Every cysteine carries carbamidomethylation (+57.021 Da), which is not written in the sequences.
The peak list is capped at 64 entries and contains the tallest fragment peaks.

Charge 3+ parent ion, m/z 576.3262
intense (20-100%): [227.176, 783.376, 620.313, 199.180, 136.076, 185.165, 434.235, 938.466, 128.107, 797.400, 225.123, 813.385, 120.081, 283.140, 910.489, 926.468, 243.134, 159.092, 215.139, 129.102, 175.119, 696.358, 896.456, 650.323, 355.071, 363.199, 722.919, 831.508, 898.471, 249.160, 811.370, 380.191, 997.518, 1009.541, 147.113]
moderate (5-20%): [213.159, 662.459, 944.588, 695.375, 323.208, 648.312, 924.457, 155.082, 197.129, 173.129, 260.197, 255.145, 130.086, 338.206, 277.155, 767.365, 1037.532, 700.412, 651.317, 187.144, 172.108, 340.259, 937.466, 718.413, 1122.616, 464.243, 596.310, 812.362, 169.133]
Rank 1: PGQPPKLLIYWASTR
P(correct): 0.99
Modified residues: none
Chemical formula: C82H127N21O20
Monoisotopic mass: 1725.9566 Da
Bond coverage: 11 of 14
Order not fixed by the main ion series: P1-G2, P5-K6, S13-T14
Fragment assignments: imm. Y = 136.076 | b2 = 155.082 | imm. W = 159.092 | y1 = 175.119 | a3 = 255.145 | b3 = 283.140 | internal PPK = 323.208 | internal LLI = 340.259 | y3 = 363.199 | b4 = 380.191 | y4 = 434.235 | y5 = 620.313 | internal PPKLLI = 662.459 | b7-H2O = 700.412 | b7 = 718.413 | y12++ = 722.919 | y6 = 783.376 | b8 = 831.508 | y7 = 896.456 | b9 = 944.588 | y8 = 1009.541 | y9 = 1122.616

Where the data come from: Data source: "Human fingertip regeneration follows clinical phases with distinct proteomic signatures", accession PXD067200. The sample was obtained from Homo sapiens. Sample conditions: material: wound fluid; clinical group: fingertip amputation wound; treatment: silicone finger cap. Proteolytic enzyme: trypsin. Acquired on Q Exactive HF.